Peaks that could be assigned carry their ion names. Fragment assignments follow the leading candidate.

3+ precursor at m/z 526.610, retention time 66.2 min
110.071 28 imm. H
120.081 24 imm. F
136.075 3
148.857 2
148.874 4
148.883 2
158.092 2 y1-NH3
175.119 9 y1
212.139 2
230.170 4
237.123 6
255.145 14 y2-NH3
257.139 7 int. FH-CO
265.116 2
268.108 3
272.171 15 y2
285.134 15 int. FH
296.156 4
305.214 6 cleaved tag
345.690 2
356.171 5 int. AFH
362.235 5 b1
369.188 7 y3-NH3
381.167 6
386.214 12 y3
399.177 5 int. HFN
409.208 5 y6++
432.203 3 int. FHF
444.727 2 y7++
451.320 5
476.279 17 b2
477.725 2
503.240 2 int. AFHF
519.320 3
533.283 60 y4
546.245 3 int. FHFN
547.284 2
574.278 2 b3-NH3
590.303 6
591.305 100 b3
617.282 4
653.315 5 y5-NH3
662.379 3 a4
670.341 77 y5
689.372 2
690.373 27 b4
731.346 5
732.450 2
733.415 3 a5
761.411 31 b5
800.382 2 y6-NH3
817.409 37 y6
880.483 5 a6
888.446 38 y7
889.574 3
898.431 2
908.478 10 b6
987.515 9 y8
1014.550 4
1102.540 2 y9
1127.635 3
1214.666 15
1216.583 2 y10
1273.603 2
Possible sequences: {"[TMTpro]-GNDVAFHFNPR": "99%"}
Elemental formula: C65[13C]7H105N19[15N]2O19; Backbone bonds with an ion: 10 of 10; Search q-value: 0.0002; Protein match: Galectin-3 (Lgals3, P16110); Location: 166-176; Organism: Mus musculus; Neutral mass: 1576.808 Da; Residues whose order the peaks leave open: none

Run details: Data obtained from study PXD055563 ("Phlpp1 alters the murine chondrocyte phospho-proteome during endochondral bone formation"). Sample organism: Mus musculus. The sample: material: chondrocytes; extract: phosphopeptide enriched (Fe-NTA); fraction: 03. Digestion was done with trypsin. What were the spectra measured on? Orbitrap Fusion Lumos.